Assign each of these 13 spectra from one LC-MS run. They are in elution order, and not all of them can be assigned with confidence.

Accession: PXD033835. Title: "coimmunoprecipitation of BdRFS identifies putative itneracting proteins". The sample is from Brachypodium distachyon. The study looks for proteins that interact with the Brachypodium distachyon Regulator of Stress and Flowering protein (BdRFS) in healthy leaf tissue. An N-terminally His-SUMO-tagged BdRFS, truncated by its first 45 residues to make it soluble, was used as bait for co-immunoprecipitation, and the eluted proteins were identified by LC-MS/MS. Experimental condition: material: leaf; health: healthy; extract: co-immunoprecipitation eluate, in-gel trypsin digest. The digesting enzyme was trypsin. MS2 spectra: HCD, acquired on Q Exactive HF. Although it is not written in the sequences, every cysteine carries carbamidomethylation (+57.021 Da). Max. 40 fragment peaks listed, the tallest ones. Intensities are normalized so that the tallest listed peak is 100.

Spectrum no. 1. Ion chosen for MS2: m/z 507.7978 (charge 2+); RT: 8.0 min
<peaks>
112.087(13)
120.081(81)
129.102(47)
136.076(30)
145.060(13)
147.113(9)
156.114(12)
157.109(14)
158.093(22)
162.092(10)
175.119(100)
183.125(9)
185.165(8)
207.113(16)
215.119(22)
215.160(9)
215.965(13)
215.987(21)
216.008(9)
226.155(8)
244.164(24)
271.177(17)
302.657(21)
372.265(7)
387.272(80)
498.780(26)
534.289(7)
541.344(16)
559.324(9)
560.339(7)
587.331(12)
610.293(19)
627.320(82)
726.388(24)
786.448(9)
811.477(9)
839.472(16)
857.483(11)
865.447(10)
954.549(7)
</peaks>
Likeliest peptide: RANIGDVLR with an M+1 precursor (confident)
Modifications: none
Formula: C42H76N16O13
Share of listed intensity explained: 51%
Protein: inorganic diphosphatase (LOC100829807, I1IET3)
Order not fixed by the main ion series: N3-I4, G5-D6
Fragment ions:
112.087: imm(R-NH3)
157.109: y1-H2O
158.093: y1-NH3
175.119: y1
271.177: y2-NH3
387.272: y3
498.780: precursor-NH3 2+
559.324: y5
610.293: b6-NH3
627.320: b6
726.388: b7
786.448: y7
811.477: a8
839.472: b8
857.483: y8

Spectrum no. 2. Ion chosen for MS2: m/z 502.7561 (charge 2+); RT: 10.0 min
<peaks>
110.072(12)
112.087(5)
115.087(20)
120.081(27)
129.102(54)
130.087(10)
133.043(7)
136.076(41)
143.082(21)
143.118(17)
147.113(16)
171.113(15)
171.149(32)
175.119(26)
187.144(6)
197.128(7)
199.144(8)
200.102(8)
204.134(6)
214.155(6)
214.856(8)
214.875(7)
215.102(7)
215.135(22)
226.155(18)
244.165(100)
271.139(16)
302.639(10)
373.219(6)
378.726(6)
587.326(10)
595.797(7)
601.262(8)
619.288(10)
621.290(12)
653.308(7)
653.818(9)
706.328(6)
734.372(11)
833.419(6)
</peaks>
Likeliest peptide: AAQIFS[Formyl]DPK (fairly confident)
Modifications: formylation on S6
Formula: C45H69N11O15
Precursor mass error: +0.2 ppm
Share of listed intensity explained: 50%
Protein: Glutamine synthetase (LOC100842712, I1J2T4)
Order not fixed by the main ion series: F5-D7
Fragment ions:
115.087: a2
120.081: imm(F)
129.102: y1-H2O
130.087: y1-NH3
143.082: b2
147.113: y1
226.155: y2-H2O
244.165: y2
271.139: b3
302.639: y5-NH3 2+
621.290: y5
734.372: y6

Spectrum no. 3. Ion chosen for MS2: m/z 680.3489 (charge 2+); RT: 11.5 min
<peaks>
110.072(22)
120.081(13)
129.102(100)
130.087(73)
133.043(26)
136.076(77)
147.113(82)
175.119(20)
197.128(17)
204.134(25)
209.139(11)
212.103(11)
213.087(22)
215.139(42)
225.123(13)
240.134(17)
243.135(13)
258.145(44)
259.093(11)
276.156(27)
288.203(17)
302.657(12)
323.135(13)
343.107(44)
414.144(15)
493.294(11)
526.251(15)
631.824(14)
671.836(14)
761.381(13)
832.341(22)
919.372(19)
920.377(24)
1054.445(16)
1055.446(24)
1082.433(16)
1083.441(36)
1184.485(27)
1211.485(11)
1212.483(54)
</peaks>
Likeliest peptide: PPNFTLKDQDGK (tentative)
Fragment ions:
120.081: imm(F)
129.102: y1-H2O
130.087: y1-NH3
147.113: y1
204.134: y2
631.824: y11 2+
671.836: precursor-NH3 2+

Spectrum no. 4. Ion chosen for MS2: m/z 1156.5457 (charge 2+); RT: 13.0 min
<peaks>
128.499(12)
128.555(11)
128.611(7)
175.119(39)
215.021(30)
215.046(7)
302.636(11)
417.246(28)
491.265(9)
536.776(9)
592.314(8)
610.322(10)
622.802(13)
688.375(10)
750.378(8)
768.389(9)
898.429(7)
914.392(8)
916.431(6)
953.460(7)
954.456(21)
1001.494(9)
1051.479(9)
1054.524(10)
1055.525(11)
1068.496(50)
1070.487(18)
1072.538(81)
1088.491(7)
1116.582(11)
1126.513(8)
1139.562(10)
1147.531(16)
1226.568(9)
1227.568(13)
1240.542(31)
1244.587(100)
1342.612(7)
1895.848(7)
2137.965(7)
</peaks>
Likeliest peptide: GGPPSLTSANAN[Deamidated]GDAPSERDIER (fairly confident)
Modifications: deamidation on N12
Formula: C93H150N30O39
Precursor mass error: +4.0 ppm
Share of listed intensity explained: 72%
Protein: Glutamate decarboxylase (LOC100831298, I1GNX4)
Order not fixed by the main ion series: G1-T7, S8-A9, N10-A11, G13-D14, P16-E18, R19-D20, I21-E22
Fragment ions:
175.119: y1
417.246: y3
491.265: b6-H2O
592.314: b7-H2O
610.322: b7
622.802: y11 2+
688.375: y5
750.378: b9-H2O
768.389: b9
953.460: b11
1001.494: y8
1051.479: b12-NH3
1054.524: y9-H2O
1055.525: y9-NH3
1068.496: b12
1072.538: y9
1147.531: precursor-H2O 2+
1226.568: y11-H2O
1227.568: y11-NH3
1240.542: b14
1244.587: y11
1895.848: b20
2137.965: b22

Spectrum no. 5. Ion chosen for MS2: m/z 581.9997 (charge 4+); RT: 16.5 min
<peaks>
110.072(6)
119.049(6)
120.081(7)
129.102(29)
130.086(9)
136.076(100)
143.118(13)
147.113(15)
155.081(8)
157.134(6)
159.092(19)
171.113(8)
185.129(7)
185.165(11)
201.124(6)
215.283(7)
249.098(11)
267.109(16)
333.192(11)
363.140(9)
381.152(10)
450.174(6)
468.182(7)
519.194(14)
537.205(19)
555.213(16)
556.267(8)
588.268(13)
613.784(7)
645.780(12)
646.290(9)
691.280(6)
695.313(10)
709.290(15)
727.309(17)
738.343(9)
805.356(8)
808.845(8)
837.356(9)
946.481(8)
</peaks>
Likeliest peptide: EHNSSPGYYDGRYW[Dioxidation]TM[Oxidation]WK (leaning) / EHNSSPGYYDGRYWTM[Oxidation]W[Dioxidation]K (doubtful)
The doubt is over which residue is modified.
Fragment ions under the best match:
110.072: imm(H)
129.102: y1-H2O
130.086: y1-NH3
136.076: imm(Y)
147.113: y1
155.081: int PG
159.092: imm(W)
249.098: b2-H2O
267.109: b2
333.192: y2
363.140: b3-H2O
381.152: b3
450.174: b4-H2O
468.182: b4
537.205: b5-H2O
555.213: b5
556.267: y8-CH4SO 2+
588.268: y8 2+
613.784: y9-CH4SO 2+
645.780: y9 2+
691.280: b7-H2O
695.313: y10-CH4SO 2+
709.290: b7
727.309: y10 2+
805.356: y12-CH4SO 2+
808.845: y11 2+
837.356: y12 2+

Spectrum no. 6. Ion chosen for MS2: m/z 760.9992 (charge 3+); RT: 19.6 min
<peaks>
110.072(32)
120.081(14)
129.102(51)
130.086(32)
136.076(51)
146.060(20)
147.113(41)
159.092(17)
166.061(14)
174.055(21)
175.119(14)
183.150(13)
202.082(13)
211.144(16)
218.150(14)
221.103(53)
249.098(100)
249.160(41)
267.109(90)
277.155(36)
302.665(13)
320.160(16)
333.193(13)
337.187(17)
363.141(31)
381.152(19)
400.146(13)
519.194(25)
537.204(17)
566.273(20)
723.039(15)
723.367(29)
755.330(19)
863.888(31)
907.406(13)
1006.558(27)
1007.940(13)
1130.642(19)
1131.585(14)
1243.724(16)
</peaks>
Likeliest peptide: EHNSSPGYYDGRYWTMW[Trp->Kynurenin]K (doubtful) / EHNSSPGYYDGRYW[Trp->Kynurenin]TMWK (doubtful)
The doubt is over which residue is modified.
Fragment ions under the best match:
110.072: imm(H)
129.102: y1-H2O
130.086: y1-NH3
136.076: imm(Y)
147.113: y1
159.092: imm(W)
202.082: int NS
249.098: b2-H2O
267.109: b2
320.160: y2-NH3
337.187: y2
363.141: b3-H2O
381.152: b3
537.204: b5-H2O
566.273: y8 2+
863.888: y13 2+
907.406: y14 2+
1007.940: y16 2+

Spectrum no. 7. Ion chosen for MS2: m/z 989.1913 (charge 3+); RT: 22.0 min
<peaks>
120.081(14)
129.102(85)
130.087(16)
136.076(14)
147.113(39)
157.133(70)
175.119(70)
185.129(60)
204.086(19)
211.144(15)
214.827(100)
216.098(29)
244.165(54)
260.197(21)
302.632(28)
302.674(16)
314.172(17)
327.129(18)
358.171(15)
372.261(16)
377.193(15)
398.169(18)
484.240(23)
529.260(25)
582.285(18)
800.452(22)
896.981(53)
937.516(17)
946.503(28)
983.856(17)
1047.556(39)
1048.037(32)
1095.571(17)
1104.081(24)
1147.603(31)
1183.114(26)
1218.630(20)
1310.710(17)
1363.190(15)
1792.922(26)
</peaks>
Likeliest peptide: AIENTAASISDVPEEKLTTGHGLLQVDR with an M+1 precursor (fairly confident)
Modifications: none
Formula: C126H210N36O46
Share of listed intensity explained: 53%
Protein: Tripeptidyl-peptidase 2 (LOC100840642, I1ICD4)
Order not fixed by the main ion series: A1-I2, N4-T5, S10-D11, P13-T18, T19-G20, G22-D27
Fragment ions:
157.133: a2
175.119: y1
185.129: b2
216.098: int NT
314.172: b3
358.171: int NTAA
484.240: int PEEK
529.260: b5
582.285: b6-H2O
800.452: y7
896.981: y16 2+
937.516: y8
946.503: y17 2+
1047.556: y19 2+
1095.571: y10
1104.081: y20 2+
1147.603: y21 2+
1183.114: y22 2+
1218.630: y23 2+
1792.922: y16

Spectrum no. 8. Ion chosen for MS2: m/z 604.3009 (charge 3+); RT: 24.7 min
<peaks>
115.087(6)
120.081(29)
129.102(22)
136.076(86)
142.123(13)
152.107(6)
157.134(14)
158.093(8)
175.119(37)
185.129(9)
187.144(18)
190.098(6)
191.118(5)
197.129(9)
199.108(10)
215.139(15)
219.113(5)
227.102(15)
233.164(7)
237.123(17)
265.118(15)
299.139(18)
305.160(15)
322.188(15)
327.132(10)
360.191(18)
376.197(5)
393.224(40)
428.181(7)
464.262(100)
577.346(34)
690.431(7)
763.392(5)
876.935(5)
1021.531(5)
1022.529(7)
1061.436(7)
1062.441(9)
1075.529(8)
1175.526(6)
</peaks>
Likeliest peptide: ALDLYDEFRIDHFR with an M+1 precursor (doubtful)
Fragment ions:
120.081: imm(F)
136.076: imm(Y)
157.134: a2
158.093: y1-NH3
175.119: y1
185.129: b2
305.160: y2-NH3
322.188: y2

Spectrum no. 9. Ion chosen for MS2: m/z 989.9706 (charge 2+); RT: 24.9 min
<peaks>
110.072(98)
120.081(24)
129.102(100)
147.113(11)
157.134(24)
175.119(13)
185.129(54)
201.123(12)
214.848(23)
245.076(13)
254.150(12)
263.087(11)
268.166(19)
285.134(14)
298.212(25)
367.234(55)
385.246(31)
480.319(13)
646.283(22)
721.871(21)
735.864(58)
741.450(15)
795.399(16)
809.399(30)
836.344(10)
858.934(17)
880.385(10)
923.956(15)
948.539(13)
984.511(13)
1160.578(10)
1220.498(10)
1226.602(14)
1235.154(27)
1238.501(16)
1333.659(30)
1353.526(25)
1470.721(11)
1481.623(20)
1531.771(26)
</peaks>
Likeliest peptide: ALLSLKDGADDSFHFVED (confident)
Modifications: none
Formula: C88H131N21O31
Precursor mass error: -2.7 ppm
Share of listed intensity explained: 64%
Protein: Carbonic anhydrase (LOC100834303, A0A0Q3GCH7)
Order not fixed by the main ion series: A1-L2, G8-D11, S12-F13, E17-D18
Fragment ions:
110.072: imm(H)
120.081: imm(F)
157.134: a2
185.129: b2
201.123: int LS
245.076: y2-H2O
263.087: y2
285.134: int FH
298.212: b3
367.234: b4-H2O
385.246: b4
480.319: b5-H2O
646.283: y5
735.864: b14 2+
741.450: b7
809.399: b15 2+
858.934: b16 2+
880.385: y7
1238.501: y11
1333.659: b13
1353.526: y12
1470.721: b14
1481.623: y13

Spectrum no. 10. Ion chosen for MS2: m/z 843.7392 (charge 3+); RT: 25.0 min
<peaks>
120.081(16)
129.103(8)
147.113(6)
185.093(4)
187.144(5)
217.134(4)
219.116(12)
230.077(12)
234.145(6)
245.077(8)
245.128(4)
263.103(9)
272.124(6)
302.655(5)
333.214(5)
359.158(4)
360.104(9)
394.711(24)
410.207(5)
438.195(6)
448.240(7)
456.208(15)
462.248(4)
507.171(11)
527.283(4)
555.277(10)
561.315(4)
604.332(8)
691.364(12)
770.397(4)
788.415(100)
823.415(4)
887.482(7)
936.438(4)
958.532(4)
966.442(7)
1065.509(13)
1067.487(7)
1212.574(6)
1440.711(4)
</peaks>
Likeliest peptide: N[Deamidated]NAGFPHNIVFDEDAVPSGVDVSK (leaning) / NN[Deamidated]AGFPHNIVFDEDAVPSGVDVSK (doubtful)
The doubt is over which residue is modified.
Protein: Plastocyanin (LOC100827604, I1H252)
Fragment ions under the best match:
120.081: imm(F)
129.103: y1-H2O
147.113: y1
185.093: int PS
217.134: int FP-CO
230.077: b2
234.145: y2
245.077: int DE
245.128: int FP
263.103: int FD
272.124: int GVD
333.214: y3
359.158: int SGVD
360.104: int DED
394.711: y8 2+
448.240: y4
456.208: int PSGVD
462.248: int PHNI
507.171: int FDED
555.277: int PSGVDV
561.315: int PHNIV
604.332: y6
691.364: y7
770.397: y8-H2O
788.415: y8
887.482: y9
958.532: y10
966.442: b9
1065.509: b10
1212.574: b11

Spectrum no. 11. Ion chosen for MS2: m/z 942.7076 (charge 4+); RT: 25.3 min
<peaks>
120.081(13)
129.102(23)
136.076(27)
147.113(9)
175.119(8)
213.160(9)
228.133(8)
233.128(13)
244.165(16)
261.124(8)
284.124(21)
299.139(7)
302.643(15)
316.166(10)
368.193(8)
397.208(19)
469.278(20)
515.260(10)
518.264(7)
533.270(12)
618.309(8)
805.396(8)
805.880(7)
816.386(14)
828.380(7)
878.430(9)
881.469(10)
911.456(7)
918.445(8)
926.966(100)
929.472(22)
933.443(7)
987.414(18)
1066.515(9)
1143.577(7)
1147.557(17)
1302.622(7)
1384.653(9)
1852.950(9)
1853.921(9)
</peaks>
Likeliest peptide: FSVQAPGEIPYN[Deamidated]GIYYDPPEEEKYVFQHPQPK (leaning) / FSVQAPGEIPYNGIYYDPPEEEKYVFQHPQPK with an M+1 precursor (doubtful)
The 1 Da shift has two readings: isotope or deamidation.
Protein: 1,4-alpha-glucan branching enzyme (LOC100831694, A0A0Q3I8Q1)
Fragment ions under the best match:
120.081: imm(F)
129.102: y1-H2O
136.076: imm(Y)
147.113: y1
228.133: int VQ
233.128: int PY-CO
244.165: y2
261.124: int PY
284.124: int PGE
316.166: b3-H2O
397.208: int PGEI
469.278: y4
515.260: b5-H2O
533.270: b5
618.309: y15 3+
816.386: b8
878.430: y14 2+
881.469: y7
911.456: b9-H2O
918.445: y15-NH3 2+
926.966: y15 2+
929.472: b9
1143.577: y9
1147.557: y18 2+
1852.950: y15

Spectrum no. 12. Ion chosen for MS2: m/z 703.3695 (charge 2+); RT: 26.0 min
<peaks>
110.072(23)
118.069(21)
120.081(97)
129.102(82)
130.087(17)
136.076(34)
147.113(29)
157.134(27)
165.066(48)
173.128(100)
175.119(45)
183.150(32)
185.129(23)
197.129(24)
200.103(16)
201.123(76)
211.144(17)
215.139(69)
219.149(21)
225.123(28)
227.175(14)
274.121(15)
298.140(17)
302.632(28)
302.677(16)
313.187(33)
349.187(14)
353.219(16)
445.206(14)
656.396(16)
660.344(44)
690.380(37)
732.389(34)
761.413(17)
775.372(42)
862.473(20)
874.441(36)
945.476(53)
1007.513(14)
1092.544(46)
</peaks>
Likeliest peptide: LAQFAVDWEAVR with an M+1 precursor (confident)
Modifications: none
Formula: C65H97N17O18
Share of listed intensity explained: 33%
Protein: S1 motif domain-containing protein (LOC100833526, I1GKX9)
Order not fixed by the main ion series: L1-A2, W8-V11
Fragment ions:
120.081: imm(F)
157.134: a2
175.119: y1
185.129: b2
313.187: b3
660.344: y5
775.372: y6
874.441: y7
945.476: y8
1092.544: y9

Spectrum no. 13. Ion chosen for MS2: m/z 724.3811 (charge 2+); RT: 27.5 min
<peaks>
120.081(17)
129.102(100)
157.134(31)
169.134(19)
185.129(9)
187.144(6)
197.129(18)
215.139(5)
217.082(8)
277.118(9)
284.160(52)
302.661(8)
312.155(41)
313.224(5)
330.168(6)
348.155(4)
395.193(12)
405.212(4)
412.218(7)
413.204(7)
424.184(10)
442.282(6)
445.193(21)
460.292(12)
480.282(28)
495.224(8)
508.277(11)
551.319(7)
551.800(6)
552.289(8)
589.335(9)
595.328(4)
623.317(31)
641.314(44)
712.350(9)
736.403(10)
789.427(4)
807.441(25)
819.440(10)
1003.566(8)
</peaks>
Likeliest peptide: AIKFEFAPVDTID[Dehydrated] (tentative) / AIKFEFAPVDT[Dehydrated]ID (doubtful) / AIKFEFAPVD[Dehydrated]TID (doubtful)
The doubt is over which residue is modified.
Fragment ions under the best match:
120.081: imm(F)
157.134: a2
169.134: int PV-CO
185.129: b2
187.144: int TI-CO
197.129: int PV
215.139: int TI
217.082: int DT
277.118: int FE
312.155: y3-H2O
313.224: b3
330.168: y3
348.155: int EFA
405.212: int KFE
413.204: int PVDT
424.184: int FEF
442.282: b4-H2O
445.193: y4
460.292: b4
495.224: int FEFA
589.335: b5
623.317: y11-H2O 2+
641.314: y6
712.350: y7
736.403: b6
789.427: b7-H2O
807.441: b7
1003.566: b9